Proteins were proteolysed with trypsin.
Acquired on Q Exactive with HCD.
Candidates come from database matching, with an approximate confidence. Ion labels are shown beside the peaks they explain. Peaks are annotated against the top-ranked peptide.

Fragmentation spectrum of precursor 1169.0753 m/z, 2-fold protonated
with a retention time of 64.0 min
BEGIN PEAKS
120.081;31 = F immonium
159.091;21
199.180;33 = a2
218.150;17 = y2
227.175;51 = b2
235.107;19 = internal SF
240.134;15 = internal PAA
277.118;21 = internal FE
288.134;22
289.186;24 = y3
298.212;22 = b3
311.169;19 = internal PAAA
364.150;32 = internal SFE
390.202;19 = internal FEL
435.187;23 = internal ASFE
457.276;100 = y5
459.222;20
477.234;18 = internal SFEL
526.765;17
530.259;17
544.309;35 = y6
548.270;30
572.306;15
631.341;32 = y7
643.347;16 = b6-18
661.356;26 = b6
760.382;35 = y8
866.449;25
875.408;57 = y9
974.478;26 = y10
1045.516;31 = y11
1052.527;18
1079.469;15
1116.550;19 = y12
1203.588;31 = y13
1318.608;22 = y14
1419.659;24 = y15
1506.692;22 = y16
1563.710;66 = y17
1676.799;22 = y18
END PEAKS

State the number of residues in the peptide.
Its length is 24 residues.

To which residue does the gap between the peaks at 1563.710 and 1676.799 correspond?
Peak-to-peak difference 113.089; matches leucine or isoleucine (L/I), residue mass 113.084.

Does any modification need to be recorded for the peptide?
No, there is none to report.

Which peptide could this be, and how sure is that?
LLASFELGSTDSAAVDESSPAAAK, 0.99

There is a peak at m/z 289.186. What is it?
Peak at m/z 289.186, assigned y3: the last 3 residues (AAK), charge 1+.

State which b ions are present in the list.
b2, b3 and b6.

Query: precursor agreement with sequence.
From the calculated m/z, 1169.0765, an error of -1.0 ppm follows.